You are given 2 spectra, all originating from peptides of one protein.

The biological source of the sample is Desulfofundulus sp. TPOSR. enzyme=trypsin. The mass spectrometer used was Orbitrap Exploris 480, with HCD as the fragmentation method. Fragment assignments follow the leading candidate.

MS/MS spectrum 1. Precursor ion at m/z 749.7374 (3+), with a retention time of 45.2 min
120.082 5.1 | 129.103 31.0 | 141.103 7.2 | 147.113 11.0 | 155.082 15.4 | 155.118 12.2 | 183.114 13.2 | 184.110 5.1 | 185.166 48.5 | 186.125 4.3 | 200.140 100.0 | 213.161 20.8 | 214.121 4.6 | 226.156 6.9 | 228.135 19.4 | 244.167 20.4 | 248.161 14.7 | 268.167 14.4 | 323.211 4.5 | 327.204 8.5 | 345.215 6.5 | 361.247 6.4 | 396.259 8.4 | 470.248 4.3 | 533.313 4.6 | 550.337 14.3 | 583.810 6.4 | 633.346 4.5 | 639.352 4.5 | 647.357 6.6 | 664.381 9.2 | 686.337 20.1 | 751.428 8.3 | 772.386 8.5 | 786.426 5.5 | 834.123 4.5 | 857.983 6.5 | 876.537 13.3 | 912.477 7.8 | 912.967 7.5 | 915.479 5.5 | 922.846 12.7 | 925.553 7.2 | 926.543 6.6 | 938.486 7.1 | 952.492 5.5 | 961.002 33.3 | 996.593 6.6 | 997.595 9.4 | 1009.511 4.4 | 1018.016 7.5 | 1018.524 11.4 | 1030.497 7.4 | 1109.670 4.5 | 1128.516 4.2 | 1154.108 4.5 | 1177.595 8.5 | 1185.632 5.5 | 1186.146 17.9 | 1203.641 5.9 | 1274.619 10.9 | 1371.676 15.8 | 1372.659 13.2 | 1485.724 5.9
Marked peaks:
| m/z | ion |
|---|---|
| 120.082 | imm. F |
| 129.103 | y1-H2O |
| 147.113 | y1 |
| 185.166 | a2 |
| 213.161 | b2 |
| 226.156 | y2-H2O |
| 244.167 | y2 |
| 323.211 | internal PPK |
| 327.204 | b3 |
| 345.215 | y3 |
| 550.337 | internal PPKIN |
| 639.352 | y5 |
| 686.337 | y11++ |
| 786.426 | y6 |
| 876.537 | b8 |
| 912.477 | y15++ |
| 952.492 | y16-NH3++ |
| 961.002 | y16++ |
| 1009.511 | y17-NH3++ |
| 1018.016 | y17++ |
| 1018.524 | y17++ isotope |
| 1030.497 | y8 |
| 1274.619 | y10 |
| 1371.676 | y11 |
| 1485.724 | y12 |
Plausible peptides:
* LVNPPKINPPFDEFFFTPK (very high)

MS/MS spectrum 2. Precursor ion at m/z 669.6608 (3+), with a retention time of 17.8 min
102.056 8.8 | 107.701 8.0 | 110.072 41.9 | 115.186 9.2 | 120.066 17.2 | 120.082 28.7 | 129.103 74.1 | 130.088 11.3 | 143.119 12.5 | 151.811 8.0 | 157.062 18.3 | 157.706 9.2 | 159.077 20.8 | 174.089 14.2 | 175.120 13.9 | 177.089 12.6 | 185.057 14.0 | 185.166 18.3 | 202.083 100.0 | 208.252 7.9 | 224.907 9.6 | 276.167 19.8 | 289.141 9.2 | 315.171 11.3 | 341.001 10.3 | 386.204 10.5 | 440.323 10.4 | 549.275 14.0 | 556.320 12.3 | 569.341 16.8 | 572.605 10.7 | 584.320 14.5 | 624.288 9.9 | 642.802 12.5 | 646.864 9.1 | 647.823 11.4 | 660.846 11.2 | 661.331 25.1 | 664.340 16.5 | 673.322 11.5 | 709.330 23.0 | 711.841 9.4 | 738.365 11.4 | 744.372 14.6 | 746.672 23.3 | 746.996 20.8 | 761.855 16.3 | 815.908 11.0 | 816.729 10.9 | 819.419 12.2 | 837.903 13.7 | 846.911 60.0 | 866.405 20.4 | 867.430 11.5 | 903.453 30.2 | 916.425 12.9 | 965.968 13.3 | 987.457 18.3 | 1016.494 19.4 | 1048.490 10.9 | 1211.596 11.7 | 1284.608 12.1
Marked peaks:
| m/z | ion |
|---|---|
| 102.056 | y1-H2O |
| 110.072 | imm. H |
| 120.066 | y1 |
| 120.082 | imm. F |
| 159.077 | y2-H2O |
| 174.089 | a2 |
| 177.089 | y2 |
| 185.057 | b2-NH3 |
| 202.083 | b2 |
| 315.171 | b3 |
| 386.204 | y5-H2O |
| 642.802 | y12++ |
| 761.855 | y14++ |
| 837.903 | b15++ |
| 846.911 | y16++ |
| 866.405 | b16++ |
| 903.453 | y17++ |
| 1016.494 | y10 |
| 1284.608 | y12 |
Plausible peptides:
* SNLGLTHHMFGRDHAGVGT (very high)

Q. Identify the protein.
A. sulfate adenylyltransferase (SAMN02745219_03055, A0A1M6L4S9, Desulfofundulus thermosubterraneus).

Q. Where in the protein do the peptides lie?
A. LVNPPKINPPFDEFFFTPK (157-175), SNLGLTHHMFGRDHAGVGT (288-306).

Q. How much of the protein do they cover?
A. The peptides include 38 of the 420 residues of the protein (9%).